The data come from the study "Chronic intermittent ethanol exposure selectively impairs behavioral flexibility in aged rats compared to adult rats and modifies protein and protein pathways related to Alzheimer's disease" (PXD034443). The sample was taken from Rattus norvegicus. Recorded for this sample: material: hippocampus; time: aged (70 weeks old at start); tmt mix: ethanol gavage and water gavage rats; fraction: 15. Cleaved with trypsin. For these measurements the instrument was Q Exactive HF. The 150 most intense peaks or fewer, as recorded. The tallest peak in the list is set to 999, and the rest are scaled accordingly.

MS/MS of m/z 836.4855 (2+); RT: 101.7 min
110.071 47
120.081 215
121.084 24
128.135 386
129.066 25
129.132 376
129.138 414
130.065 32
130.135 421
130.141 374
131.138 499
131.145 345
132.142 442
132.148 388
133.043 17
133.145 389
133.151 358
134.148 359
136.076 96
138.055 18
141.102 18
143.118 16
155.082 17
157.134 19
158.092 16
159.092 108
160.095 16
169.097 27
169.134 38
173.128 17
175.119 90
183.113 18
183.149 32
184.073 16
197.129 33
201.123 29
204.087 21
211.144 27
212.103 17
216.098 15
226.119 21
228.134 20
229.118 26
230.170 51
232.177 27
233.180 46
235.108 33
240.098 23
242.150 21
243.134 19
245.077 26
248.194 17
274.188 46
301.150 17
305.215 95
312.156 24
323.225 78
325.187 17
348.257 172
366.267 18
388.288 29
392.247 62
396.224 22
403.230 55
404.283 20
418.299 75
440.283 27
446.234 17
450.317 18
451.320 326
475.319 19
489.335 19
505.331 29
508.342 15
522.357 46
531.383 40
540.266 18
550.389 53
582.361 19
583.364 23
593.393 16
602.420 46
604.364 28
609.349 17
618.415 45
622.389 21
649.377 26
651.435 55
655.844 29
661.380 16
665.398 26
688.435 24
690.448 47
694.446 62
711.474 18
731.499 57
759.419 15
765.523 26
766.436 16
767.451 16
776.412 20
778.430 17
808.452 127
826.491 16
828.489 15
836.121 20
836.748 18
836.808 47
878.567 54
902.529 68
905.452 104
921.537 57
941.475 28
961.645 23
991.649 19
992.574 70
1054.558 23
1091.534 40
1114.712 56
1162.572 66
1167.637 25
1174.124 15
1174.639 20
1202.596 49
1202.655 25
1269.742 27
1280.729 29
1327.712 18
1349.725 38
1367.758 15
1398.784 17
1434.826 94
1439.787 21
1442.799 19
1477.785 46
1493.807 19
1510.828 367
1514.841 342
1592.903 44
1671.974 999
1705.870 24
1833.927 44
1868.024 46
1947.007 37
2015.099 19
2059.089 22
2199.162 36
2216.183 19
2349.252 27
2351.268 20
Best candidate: (tmtpro)-SLLIFIYDEVR 90%
Elemental formula: C73[13C]7H127N15[15N]2O21
Calculated monoisotopic mass: 1670.9568 Da
Precursor mass error: -0.2 ppm
Termini: one end was not made by the enzyme
Peak annotations: 120.08 = imm(F), 121.08 = imm(F) M+1, 128.14 = reporter ion, 129.13 = reporter ion, 129.14 = reporter ion, 130.14 = reporter ion, 130.14 = reporter ion, 131.14 = reporter ion, 131.15 = reporter ion, 132.14 = reporter ion, 132.15 = reporter ion, 133.15 = reporter ion, 133.15 = reporter ion, 134.15 = reporter ion, 136.08 = imm(Y), 158.09 = y1-NH3, 175.12 = y1, 274.19 = y2, 305.22 = cleaved tag, 392.25 = b1, 403.23 = y3, 505.33 = b2, 618.42 = b3, 731.50 = b4, 878.57 = b5, 941.48 = y7, 991.65 = b6, 1054.56 = y8, 1167.64 = y9, 1269.74 = b8, 1280.73 = y10, 1398.78 = b9, 1671.97 = parent